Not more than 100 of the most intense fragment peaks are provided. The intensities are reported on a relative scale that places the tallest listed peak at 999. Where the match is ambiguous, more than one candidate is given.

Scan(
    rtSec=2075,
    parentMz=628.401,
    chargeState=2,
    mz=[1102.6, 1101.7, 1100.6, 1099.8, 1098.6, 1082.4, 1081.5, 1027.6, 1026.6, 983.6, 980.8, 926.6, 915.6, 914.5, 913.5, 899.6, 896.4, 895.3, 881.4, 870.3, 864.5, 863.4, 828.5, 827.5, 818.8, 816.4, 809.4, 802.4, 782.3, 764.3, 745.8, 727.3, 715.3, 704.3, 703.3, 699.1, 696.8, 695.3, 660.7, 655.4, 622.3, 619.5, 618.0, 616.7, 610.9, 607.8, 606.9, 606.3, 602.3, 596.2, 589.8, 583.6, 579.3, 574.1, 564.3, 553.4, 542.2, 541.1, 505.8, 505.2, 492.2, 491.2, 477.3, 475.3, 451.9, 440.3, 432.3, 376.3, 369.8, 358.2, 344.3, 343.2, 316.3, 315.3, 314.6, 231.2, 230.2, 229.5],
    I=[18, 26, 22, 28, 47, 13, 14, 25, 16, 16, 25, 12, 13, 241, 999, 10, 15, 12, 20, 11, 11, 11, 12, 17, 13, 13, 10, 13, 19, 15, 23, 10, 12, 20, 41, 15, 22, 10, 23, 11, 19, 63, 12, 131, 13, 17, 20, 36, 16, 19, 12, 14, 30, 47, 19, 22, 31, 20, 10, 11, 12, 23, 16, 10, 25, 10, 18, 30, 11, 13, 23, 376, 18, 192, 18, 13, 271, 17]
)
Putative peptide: [TMT6plex]-IPIAGTVVTR [0.99]
Modifications: a TMT 6/10/11-plex tag on the N-terminus
Chemical formula: C54[13C]4H103N14[15N]O15
Monoisotopic mass: 1254.7863 Da
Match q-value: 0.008
Protein match: Rho guanine nucleotide exchange factor 6 (ARHGEF6, Q15052)
Location: 496-505
Taxon: Homo sapiens
Observed mass: 1254.787 Da
Peak annotations:
y_7 703.3
y_9 913.5
b_1 343.2
b_3 553.4
b_7 881.4
b_8 980.8
b_4-H2O 606.3
a_1 315.3
p-H2O^2+ 619.5
y_7 M+1 704.3
y_9 M+1 914.5

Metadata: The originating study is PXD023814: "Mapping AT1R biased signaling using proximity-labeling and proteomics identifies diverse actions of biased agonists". Source organism: Homo sapiens. Sample conditions: material: cells (streptavidin-enriched proximity-labeled proteins); genotype: doxycycline-inducible AT1R-APEX overexpression; extract: biotin-streptavidin enrichment; method: TMT multiplexed labeling, Orbitrap. The protease used was trypsin. These are CID spectra. Fragments were measured at unit resolution, so match them within 0.5 m/z.